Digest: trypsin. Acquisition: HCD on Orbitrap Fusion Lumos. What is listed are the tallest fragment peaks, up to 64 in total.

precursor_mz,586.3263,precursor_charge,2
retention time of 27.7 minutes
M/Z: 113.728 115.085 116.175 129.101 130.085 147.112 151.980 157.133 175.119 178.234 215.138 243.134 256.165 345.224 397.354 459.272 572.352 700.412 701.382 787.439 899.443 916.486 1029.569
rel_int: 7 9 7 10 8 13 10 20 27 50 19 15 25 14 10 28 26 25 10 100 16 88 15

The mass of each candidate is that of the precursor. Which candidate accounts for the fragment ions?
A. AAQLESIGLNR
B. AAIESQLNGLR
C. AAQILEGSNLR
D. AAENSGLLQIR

B (AAIESQLNGLR). b and y ions matched in the spectrum: 4 for A, 9 for B, 2 for C and 2 for D.

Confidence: 99%
Fragment assignments:
a2: 115.085
y1: 175.119
internal IE-CO: 215.138
internal IE: 243.134
b3: 256.165
y3: 345.224
y4: 459.272
y5: 572.352
y6: 700.412
y7: 787.439
y8: 916.486
y9: 1029.569